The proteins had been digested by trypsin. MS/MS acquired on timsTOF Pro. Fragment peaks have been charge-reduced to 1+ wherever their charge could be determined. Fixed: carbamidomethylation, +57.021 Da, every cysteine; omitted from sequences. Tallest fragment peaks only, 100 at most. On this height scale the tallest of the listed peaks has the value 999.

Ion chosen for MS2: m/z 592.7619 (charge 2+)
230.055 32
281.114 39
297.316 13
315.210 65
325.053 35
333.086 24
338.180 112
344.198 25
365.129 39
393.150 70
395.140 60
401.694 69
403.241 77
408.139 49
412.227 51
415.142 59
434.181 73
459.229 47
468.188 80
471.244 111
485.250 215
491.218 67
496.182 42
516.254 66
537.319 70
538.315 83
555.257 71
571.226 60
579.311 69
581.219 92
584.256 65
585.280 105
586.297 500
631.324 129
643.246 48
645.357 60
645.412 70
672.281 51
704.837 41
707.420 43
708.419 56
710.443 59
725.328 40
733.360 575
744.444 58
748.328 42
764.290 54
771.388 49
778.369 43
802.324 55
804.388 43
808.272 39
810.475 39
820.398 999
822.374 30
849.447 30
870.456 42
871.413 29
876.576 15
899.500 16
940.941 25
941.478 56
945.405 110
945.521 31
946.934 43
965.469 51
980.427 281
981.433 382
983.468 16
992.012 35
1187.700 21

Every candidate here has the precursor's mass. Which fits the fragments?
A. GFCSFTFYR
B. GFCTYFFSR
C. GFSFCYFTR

It's A: GFCSFTFYR. In terms of matched b and y ions, the counts are 7 for A, 3 for B and 2 for C.

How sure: 0.99
Labelled peaks:
  338.18 y2
  365.13 b3
  395.14 internal FCS
  401.69 y6-18(2+)
  485.25 y3
  496.18 internal CSFT
  581.22 b5-18
  584.26 precursor-17(2+)
  586.30 y4
  733.36 y5
  820.40 y6
  980.43 y7